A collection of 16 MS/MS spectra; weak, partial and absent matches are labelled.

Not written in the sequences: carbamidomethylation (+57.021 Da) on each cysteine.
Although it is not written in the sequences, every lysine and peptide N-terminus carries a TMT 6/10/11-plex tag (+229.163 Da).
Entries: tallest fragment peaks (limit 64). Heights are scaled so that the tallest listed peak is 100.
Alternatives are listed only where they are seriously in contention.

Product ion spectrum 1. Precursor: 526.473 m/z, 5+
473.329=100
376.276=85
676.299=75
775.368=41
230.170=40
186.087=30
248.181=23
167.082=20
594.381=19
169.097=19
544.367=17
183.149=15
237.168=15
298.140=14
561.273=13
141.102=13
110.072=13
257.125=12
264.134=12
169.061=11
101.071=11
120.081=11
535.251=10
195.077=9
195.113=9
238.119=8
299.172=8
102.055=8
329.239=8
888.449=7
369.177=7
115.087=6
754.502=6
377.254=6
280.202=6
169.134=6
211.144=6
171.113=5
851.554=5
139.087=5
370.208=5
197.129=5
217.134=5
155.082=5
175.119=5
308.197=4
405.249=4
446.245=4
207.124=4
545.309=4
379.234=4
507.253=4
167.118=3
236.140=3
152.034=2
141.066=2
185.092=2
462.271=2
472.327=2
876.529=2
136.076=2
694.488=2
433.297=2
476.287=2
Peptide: TDDDVIGQAPAEAS(ph)PPPIAPK via the M+1 peak
Confidence: 0.98
Elemental formula: C107[13C]8H186N25[15N]2O40P | Protein: Cordon-bleu protein-like 1 (COBLL1, Q53SF7) | Taxon: Homo sapiens | Order not shown by the fragments: T1-D2, G7-P15, P17-I18
Peak assignments: 473.329 y2, 376.276 y1, 676.299 b4, 775.368 b5, 230.170 intact tag, 186.087 internal-GQ, 169.097 internal-AP, 544.367 y3, 183.149 internal-PI-CO, 237.168 y2^2, 298.140 internal-PAE, 561.273 b3, 141.102 internal-AP-CO, 257.125 internal-GQA, 101.071 imm Q, 195.113 internal-PP, 299.172 internal-IGQ, 102.055 imm E, 888.449 b6, 369.177 internal-APAE, 754.502 y5, 211.144 internal-PI, 171.113 internal-IG, 851.554 y6, 370.208 internal-IGQA, 308.197 internal-PPI, 405.249 internal-PPPI, 446.245 b2, 379.234 internal-PPIA, 167.118 internal-PP-CO, 476.287 internal-PPPIA

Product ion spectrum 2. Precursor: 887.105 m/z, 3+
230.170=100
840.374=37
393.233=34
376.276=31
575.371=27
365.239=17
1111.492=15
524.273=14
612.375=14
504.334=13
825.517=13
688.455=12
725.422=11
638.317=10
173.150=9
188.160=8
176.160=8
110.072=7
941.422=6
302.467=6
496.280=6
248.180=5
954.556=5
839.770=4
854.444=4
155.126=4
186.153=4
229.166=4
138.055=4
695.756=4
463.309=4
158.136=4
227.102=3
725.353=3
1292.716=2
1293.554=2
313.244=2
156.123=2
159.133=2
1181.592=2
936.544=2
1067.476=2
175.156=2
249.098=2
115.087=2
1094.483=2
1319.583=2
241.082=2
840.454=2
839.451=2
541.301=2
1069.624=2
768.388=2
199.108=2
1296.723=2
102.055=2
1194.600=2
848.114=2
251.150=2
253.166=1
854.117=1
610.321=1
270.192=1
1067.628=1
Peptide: unassigned

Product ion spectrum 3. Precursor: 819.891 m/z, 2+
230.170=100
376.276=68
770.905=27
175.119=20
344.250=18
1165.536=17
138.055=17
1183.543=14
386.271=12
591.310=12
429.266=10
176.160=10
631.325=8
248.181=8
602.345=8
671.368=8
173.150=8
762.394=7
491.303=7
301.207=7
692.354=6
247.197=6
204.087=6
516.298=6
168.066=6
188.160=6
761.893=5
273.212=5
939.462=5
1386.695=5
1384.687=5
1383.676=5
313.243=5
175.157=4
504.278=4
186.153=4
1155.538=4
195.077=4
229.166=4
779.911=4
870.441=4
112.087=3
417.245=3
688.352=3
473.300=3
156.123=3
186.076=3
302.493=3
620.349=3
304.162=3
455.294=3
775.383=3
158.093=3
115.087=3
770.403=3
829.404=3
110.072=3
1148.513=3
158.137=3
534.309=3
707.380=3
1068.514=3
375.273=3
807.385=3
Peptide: RSES(ph)YSEDK
Confidence: 0.95
Elemental formula: C60[13C]8H110N15[15N]2O27P | Protein: Biorientation of chromosomes in cell division protein 1-like 1 (BOD1L1, Q8NFC6) | Taxon: Homo sapiens | Order not shown by the fragments: none
Peak assignments: 230.170 intact tag, 376.276 y1, 770.905 parent-H3PO4^2, 1165.536 b8-H3PO4, 386.271 b1, 602.345 b3, 671.368 b4-H3PO4, 491.303 y2, 939.462 y6-H3PO4, 1155.538 y8-H3PO4, 870.441 y5, 112.087 imm R-NH3, 473.300 b2, 620.349 y3, 455.294 b2-H2O, 707.380 y4, 1068.514 y7-H3PO4

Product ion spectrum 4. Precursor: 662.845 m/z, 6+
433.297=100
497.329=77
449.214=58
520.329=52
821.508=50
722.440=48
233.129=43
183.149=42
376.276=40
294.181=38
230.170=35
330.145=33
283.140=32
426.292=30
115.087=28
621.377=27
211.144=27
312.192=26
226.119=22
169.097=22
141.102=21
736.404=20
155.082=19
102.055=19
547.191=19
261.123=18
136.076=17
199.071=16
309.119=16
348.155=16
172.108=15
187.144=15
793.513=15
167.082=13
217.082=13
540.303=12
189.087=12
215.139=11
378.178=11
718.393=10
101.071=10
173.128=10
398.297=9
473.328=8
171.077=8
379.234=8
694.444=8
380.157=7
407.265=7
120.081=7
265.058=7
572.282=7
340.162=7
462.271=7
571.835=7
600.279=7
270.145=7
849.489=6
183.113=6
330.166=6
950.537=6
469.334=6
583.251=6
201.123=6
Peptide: unassigned

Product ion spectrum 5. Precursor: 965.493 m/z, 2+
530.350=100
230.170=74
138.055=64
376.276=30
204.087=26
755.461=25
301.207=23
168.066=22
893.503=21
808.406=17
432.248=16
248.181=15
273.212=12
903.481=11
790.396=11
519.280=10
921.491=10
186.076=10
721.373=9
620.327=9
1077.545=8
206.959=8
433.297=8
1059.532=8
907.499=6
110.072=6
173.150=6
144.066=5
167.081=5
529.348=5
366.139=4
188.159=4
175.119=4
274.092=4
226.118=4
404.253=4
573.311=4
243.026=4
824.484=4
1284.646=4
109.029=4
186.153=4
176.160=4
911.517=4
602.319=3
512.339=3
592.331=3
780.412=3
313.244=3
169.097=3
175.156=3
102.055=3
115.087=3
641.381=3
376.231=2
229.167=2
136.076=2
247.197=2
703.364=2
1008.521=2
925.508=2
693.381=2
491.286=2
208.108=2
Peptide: AMSTTSISS(ph)PQPGK
Confidence: 0.98
Elemental formula: C73[13C]8H139N18[15N]2O29PS | Protein: Drebrin-like protein (DBNL, Q9UJU6) | Taxon: Homo sapiens | Order not shown by the fragments: P10-Q11
Peak assignments: 530.350 y3, 230.170 intact tag, 376.276 y1, 755.461 y5, 301.207 b1, 893.503 a7, 808.406 b6, 432.248 b2, 273.212 a1, 903.481 b7-H2O, 790.396 b6-H2O, 519.280 b3, 921.491 b7, 721.373 b5, 620.327 b4, 1077.545 b9-H3PO4, 433.297 y2, 226.118 internal-PQ, 404.253 a2, 824.484 y6-H3PO4, 911.517 y7-H3PO4, 602.319 b4-H2O, 512.339 y3-H2O, 592.331 a4, 780.412 a6, 641.381 y4-NH3, 703.364 b5-H2O, 1008.521 b8, 693.381 a5, 491.286 a3

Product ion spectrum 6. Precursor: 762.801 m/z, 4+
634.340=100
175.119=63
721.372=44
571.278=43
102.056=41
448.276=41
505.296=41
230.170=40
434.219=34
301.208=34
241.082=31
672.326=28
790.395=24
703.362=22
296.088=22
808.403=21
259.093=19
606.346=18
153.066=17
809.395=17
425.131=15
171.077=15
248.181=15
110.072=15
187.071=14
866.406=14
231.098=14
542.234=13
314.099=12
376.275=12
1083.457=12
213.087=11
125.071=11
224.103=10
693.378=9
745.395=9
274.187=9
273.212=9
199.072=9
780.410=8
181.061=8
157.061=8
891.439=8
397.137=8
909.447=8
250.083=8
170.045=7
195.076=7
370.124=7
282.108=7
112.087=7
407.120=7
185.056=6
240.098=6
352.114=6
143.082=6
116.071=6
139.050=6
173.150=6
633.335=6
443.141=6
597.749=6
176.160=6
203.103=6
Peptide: AFGESSTES(ph)DEEEEEGCGHTHCVR
Confidence: 0.95
Elemental formula: C115[13C]4H180N34[15N]O53PS2 | Protein: E3 ubiquitin-protein ligase PPP1R11 (PPP1R11, O60927) | Taxon: Homo sapiens | Order not shown by the fragments: E8-E15, G16-C17, G18-H19
Peak assignments: 634.340 b4, 175.119 y1, 721.372 b5, 571.278 y4, 102.056 imm E, 448.276 b2, 505.296 b3, 230.170 intact tag, 434.219 y3, 301.208 b1, 241.082 internal-EE-H2O, 672.326 y5, 790.395 b6-H2O, 703.362 b5-H2O, 808.403 b6, 259.093 internal-EE, 606.346 a4, 809.395 b6+i, 110.072 imm H, 187.071 internal-GE, 866.406 y7, 231.098 internal-TE, 542.234 y9^2, 1083.457 y9, 213.087 internal-TE-H2O, 693.378 a5, 274.187 y2, 273.212 a1, 780.410 a6, 891.439 b7-H2O, 909.447 b7, 112.087 imm R-NH3, 597.749 y10-H2O^2, 203.103 internal-TE-CO

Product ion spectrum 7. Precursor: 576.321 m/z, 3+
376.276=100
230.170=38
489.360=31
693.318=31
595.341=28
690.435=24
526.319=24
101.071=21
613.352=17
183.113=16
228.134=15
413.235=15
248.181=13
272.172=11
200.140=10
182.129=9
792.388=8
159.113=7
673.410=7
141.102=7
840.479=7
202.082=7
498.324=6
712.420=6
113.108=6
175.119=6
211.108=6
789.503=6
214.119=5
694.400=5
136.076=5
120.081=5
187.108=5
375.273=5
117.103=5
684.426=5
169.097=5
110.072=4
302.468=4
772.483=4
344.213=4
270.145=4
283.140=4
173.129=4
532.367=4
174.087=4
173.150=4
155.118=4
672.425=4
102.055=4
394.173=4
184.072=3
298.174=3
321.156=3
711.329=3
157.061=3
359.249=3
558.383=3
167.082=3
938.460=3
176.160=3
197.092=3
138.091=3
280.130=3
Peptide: GGS(ph)ISVQVNSIK
Confidence: 0.99
Elemental formula: C66[13C]8H130N17[15N]2O25P | Protein: Nucleolar and coiled-body phosphoprotein 1 (NOLC1, Q14978) | Taxon: Homo sapiens | Order not shown by the fragments: G1-G2, S3-S5, V6-Q7, N9-S10
Peak assignments: 376.276 y1, 230.170 intact tag, 489.360 y2, 693.318 b5-H2O, 690.435 y4, 526.319 b4-H3PO4, 101.071 imm Q, 613.352 b5-H3PO4, 228.134 internal-VQ, 413.235 b3-H3PO4, 200.140 internal-VQ-CO, 792.388 b6-H2O, 159.113 internal-SV-CO, 673.410 y4-NH3, 840.479 b7-H3PO4, 202.082 internal-NS, 712.420 b6-H3PO4, 789.503 y5, 214.119 internal-VN, 187.108 internal-SV, 169.097 internal-SV-H2O, 772.483 y5-NH3, 344.213 b2, 174.087 internal-NS-CO, 672.425 y4-H2O, 184.072 internal-NS-H2O, 711.329 b5, 359.249 y1-NH3, 558.383 y3-H2O, 938.460 b7

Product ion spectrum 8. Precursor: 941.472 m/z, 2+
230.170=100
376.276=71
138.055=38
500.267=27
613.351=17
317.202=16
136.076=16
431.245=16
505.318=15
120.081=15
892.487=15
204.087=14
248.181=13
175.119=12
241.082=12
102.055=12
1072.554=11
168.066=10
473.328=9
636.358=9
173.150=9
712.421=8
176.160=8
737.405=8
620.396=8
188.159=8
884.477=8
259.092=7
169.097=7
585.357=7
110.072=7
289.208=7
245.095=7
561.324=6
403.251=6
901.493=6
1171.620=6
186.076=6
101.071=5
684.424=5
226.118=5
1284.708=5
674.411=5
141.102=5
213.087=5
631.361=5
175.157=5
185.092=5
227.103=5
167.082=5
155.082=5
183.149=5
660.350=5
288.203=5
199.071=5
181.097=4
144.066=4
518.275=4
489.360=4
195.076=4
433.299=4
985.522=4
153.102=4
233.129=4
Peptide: SNS(ph)LVSTFTMEK
Confidence: 0.98
Elemental formula: C73[13C]8H135N16[15N]2O28PS | Protein: Pleckstrin homology domain-containing family A member 1 (PLEKHA1, Q9HB21) | Taxon: Homo sapiens | Order not shown by the fragments: none
Peak assignments: 230.170 intact tag, 376.276 y1, 500.267 b3-H3PO4, 613.351 b4-H3PO4, 317.202 b1, 431.245 b2, 505.318 y2, 120.081 imm F, 892.487 parent-H3PO4^2, 102.055 imm E, 1072.554 y7, 636.358 y3, 712.421 b5-H3PO4, 737.405 y4, 884.477 y5, 289.208 a1, 403.251 a2, 1171.620 y8, 1284.708 y9, 985.522 y6

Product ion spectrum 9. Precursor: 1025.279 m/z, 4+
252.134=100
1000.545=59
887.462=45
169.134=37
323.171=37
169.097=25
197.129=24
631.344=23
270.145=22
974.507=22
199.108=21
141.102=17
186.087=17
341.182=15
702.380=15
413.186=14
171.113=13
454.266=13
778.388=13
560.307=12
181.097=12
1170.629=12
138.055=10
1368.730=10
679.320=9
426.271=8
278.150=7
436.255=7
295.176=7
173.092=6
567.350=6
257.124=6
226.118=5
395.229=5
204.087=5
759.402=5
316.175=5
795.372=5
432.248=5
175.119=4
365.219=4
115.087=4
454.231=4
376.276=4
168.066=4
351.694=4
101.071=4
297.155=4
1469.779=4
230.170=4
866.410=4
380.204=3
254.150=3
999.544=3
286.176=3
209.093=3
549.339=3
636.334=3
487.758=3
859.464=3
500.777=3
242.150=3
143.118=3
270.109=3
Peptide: unidentified

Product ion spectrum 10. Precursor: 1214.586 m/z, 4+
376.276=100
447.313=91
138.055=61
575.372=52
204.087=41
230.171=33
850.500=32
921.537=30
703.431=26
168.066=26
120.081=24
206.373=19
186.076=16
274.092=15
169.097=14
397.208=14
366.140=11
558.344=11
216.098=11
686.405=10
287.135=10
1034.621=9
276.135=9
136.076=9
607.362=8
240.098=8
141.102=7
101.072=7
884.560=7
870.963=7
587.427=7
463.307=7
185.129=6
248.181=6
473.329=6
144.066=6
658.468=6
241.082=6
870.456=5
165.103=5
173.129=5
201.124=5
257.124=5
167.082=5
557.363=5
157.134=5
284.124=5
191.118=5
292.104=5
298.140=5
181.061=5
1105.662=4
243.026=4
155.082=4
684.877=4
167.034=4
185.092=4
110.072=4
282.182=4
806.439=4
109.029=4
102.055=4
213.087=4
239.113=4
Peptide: no peptide assigned

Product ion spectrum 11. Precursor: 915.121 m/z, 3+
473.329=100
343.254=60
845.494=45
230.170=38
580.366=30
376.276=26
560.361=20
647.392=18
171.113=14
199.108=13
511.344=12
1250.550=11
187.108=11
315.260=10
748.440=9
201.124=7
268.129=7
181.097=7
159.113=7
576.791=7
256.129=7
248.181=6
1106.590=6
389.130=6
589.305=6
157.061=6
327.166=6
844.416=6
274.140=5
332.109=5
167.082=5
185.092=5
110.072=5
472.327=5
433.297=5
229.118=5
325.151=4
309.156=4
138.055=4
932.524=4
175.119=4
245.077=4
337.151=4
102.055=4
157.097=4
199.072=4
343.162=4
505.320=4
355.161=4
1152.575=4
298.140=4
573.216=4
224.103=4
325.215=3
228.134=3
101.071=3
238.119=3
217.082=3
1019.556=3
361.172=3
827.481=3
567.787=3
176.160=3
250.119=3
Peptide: no confident match

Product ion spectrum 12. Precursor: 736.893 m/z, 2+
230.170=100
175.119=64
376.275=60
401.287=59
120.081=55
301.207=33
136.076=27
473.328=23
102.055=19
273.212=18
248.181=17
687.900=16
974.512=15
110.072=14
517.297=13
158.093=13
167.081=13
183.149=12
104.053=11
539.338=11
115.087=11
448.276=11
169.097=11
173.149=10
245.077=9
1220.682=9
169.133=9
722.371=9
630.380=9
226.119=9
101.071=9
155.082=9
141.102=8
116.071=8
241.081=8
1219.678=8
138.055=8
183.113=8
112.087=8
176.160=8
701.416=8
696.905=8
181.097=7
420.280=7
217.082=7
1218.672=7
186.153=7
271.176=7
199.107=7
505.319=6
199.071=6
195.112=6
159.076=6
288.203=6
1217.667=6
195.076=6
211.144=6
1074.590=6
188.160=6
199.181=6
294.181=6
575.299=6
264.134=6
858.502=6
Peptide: AFS(ph)LASADLLR
Confidence: 0.90
Elemental formula: C60[13C]4H107N15[15N]O21P | Protein: Protein Daple (CCDC88C, Q9P219) | Taxon: Homo sapiens | Order not shown by the fragments: L4-S6, A7-D8
Peak assignments: 230.170 intact tag, 175.119 y1, 401.287 y3, 120.081 imm F, 301.207 b1, 273.212 a1, 687.900 parent-H3PO4^2, 974.512 b8-H3PO4, 517.297 b3-H3PO4, 158.093 y1-NH3, 448.276 b2, 630.380 b4-H3PO4, 112.087 imm R-NH3, 701.416 b5-H3PO4, 420.280 a2, 271.176 y2-NH3, 288.203 y2, 1074.590 y10-H3PO4, 294.181 y5^2, 858.502 y8

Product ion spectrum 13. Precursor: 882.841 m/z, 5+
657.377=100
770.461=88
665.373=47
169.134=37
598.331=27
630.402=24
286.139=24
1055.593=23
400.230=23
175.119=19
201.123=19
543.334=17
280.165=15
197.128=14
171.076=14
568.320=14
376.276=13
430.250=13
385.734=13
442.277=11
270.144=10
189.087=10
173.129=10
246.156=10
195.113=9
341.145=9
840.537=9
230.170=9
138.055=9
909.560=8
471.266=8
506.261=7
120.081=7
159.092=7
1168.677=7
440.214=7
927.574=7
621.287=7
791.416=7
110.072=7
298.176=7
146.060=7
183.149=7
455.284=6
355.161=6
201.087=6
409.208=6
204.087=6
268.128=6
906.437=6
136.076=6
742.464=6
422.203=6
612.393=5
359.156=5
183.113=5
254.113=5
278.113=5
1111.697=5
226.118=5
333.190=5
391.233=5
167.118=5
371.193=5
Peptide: unidentified

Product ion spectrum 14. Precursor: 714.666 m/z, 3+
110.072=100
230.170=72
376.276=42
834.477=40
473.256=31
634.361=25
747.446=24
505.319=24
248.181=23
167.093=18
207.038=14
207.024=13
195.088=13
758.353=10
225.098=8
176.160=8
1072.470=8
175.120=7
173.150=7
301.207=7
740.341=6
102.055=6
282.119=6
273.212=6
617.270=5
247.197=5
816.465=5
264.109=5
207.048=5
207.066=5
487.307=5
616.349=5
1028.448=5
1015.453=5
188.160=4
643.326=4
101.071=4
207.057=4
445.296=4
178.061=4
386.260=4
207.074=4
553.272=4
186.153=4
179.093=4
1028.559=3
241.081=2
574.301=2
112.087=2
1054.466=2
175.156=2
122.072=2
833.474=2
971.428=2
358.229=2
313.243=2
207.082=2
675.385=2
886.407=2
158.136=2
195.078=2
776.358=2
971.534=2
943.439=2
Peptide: no peptide assigned

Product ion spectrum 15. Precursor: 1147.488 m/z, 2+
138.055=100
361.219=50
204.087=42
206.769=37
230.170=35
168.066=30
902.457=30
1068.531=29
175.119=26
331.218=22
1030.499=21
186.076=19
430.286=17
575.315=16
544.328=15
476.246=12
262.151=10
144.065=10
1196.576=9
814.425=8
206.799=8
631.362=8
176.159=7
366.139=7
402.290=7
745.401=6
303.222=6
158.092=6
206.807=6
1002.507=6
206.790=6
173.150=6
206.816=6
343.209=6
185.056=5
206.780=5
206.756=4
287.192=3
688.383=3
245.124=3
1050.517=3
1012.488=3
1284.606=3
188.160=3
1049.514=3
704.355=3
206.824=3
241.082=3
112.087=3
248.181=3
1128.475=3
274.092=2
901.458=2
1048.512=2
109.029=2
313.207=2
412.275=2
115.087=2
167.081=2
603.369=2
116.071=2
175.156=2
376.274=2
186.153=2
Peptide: TVNSGGS(ph)SEPS(ph)PTEVDVSR
Confidence: 0.95
Other candidates: TVNSGGSS(ph)EPS(ph)PTEVDVSR, probability 0.05
Elemental formula: C84[13C]4H147N24[15N]O42P2 | Protein: F-box only protein 38 (FBXO38, Q6PIJ6) | Taxon: Homo sapiens | Order not shown by the fragments: S7-E9, P10-S11, P12-T13
Peak assignments (first sequence): 361.219 y3, 230.170 intact tag, 902.457 y8, 1068.531 y10-H3PO4, 175.119 y1, 331.218 b1, 1030.499 b9-H3PO4, 430.286 b2, 575.315 y5, 544.328 b3, 476.246 y4, 262.151 y2, 814.425 b7-H3PO4, 631.362 b4, 402.290 a2, 745.401 b6, 303.222 a1, 158.092 y1-NH3, 343.209 y3-H2O, 688.383 b5, 245.124 y2-NH3, 1284.606 y12-H3PO4, 704.355 y6, 112.087 imm R-NH3, 1128.475 b9, 901.458 b8-H3PO4, 412.275 b2-H2O, 603.369 a4

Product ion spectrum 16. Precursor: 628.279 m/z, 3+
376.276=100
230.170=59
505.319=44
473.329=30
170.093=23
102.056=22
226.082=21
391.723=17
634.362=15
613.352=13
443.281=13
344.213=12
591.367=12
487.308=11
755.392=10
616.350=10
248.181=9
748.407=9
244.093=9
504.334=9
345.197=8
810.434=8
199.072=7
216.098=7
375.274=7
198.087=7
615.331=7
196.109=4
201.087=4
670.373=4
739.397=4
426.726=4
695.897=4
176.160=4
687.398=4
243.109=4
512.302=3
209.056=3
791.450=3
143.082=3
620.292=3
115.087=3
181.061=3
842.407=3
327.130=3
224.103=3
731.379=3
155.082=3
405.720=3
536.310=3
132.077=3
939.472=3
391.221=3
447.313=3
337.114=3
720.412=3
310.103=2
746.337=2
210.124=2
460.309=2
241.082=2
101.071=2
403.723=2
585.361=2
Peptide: NVS(ph)TGS(ph)AENEEK
Confidence: 0.75
Other candidates: NVST(ph)GS(ph)AENEEK, probability 0.20
Protein: C-Jun-amino-terminal kinase-interacting protein 4 (SPAG9, O60271) | Taxon: Homo sapiens
Peak assignments (first sequence): 376.276 y1, 230.170 intact tag, 505.319 y2, 102.056 imm E, 634.362 y3, 613.352 b4-H3PO4, 443.281 b2, 344.213 b1, 487.308 y2-H2O, 616.350 y3-H2O, 748.407 y4, 670.373 b5-H3PO4, 512.302 b3-H3PO4, 731.379 y4-NH3

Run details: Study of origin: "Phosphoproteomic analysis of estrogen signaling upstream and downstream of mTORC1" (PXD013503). The specimen is from Homo sapiens. Measurements were performed with Q Exactive as the instrument.